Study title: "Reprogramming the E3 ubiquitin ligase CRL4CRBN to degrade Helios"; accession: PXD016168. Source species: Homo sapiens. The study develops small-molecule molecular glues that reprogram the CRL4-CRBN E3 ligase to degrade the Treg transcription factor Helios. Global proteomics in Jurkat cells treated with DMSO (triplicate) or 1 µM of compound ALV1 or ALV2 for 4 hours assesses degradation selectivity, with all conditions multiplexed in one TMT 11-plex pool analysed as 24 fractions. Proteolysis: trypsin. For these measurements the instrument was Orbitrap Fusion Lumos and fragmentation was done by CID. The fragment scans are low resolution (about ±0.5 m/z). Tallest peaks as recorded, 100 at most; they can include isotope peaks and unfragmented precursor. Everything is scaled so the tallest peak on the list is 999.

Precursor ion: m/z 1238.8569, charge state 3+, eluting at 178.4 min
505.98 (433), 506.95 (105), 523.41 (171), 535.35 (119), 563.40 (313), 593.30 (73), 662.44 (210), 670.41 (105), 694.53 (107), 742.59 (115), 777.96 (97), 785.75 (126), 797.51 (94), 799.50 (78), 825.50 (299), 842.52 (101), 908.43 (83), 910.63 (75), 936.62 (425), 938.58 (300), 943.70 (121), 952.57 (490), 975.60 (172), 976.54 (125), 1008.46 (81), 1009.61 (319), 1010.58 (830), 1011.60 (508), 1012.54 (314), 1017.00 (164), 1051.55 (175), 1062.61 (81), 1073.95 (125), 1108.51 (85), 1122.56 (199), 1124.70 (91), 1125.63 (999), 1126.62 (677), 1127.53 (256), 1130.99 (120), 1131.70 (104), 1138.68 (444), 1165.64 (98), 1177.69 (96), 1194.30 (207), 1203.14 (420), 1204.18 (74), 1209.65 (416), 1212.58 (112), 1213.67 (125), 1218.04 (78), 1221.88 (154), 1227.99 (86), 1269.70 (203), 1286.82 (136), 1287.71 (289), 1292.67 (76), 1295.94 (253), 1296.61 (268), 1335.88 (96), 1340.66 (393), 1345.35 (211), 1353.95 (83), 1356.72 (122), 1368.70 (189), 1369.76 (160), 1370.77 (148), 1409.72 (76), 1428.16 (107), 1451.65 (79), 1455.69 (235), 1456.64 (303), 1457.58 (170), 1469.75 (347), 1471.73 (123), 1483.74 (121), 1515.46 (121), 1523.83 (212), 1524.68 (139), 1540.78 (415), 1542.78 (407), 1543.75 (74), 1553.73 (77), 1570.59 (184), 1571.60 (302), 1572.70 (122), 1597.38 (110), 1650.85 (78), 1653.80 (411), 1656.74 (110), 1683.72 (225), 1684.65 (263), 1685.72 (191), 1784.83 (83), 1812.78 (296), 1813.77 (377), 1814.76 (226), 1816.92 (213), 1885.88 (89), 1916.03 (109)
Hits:
* (tmt)-WEGGDSNSDDYDLESDMSNGWDPNEM(ox)FK(tmt) (confidence 0.99)
Elemental formula: C152[13C]8H226N36[15N]2O60S2 | Monoisotopic mass: 3713.5452 Da | Error: +1.0 ppm | Protein match: Ataxin-2-like protein (ATXN2L, Q8WWM7) | Residues: 231-258 | Taxon: Homo sapiens
Fragment matches: 505.98 -> y6 2+, 523.41 -> y2, 563.40 -> y7 2+, 670.41 -> y3, 799.50 -> y4, 908.43 -> y13 2+, 975.60 -> b7, 976.54 -> b7 isotope, 1010.58 -> y6, 1011.60 -> y6 isotope, 1062.61 -> b8, 1125.63 -> y7, 1126.62 -> y7 isotope, 1177.69 -> b9, 1269.70 -> y19 2+, 1292.67 -> b10, 1295.94 -> b21 2+, 1368.70 -> y9, 1369.76 -> y9 isotope, 1455.69 -> b11, 1553.73 -> b12-NH3, 1570.59 -> b12, 1683.72 -> b13, 1684.65 -> b13 isotope, 1812.78 -> b14, 1813.77 -> b14 isotope